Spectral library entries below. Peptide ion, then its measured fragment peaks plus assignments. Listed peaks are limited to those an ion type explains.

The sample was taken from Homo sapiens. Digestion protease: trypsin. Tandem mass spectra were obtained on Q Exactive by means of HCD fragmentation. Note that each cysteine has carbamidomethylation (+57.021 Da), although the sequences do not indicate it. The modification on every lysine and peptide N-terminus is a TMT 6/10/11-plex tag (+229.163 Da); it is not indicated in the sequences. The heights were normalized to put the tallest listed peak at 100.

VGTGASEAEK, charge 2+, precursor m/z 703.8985
(198.087, 10) internal GTG-H2O; (216.098, 8) internal GTG; (230.170, 100) cleaved tag; (301.244, 23) a1; (329.239, 22) b1; (376.275, 23) y1
(386.260, 11) b2; (459.312, 4) a3; (487.308, 9) b3; (505.317, 15) y2; (544.329, 10) b4; (576.356, 24) y3
(615.367, 7) b5; (687.384, 8) y4-H2O; (694.893, 9) parent-H2O^2; (792.431, 19) y5; (803.446, 3) a7; (831.438, 11) b7
(902.481, 8) b8; (920.487, 16) y7; (1003.525, 3) y8-H2O; (1021.535, 9) y8; (1031.523, 9) b9; (1078.554, 22) y9
Match confidence: confident, 99%

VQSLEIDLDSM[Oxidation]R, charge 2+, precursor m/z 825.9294
(158.092, 4) y1-NH3; (175.119, 23) y1; (230.170, 70) cleaved tag; (301.244, 25) a1; (329.239, 27) b1; (345.188, 57) y3-CH4SO
(409.186, 4) y3; (457.298, 14) b2; (544.330, 18) b3; (573.299, 42) y5-CH4SO; (629.416, 2) a4; (637.299, 4) y5
(657.414, 15) b4; (688.326, 3) y6-CH4SO; (758.459, 4) a5; (786.454, 26) b5; (793.933, 100) parent-CH4SO^2; (801.409, 8) y7-CH4SO
(899.541, 10) b6; (1014.567, 36) b7; (1043.536, 8) y9-CH4SO; (1130.570, 8) y10-CH4SO; (1242.681, 14) b9; (1258.633, 14) y11-CH4SO
(1329.705, 3) b10
Match confidence: confident, 99%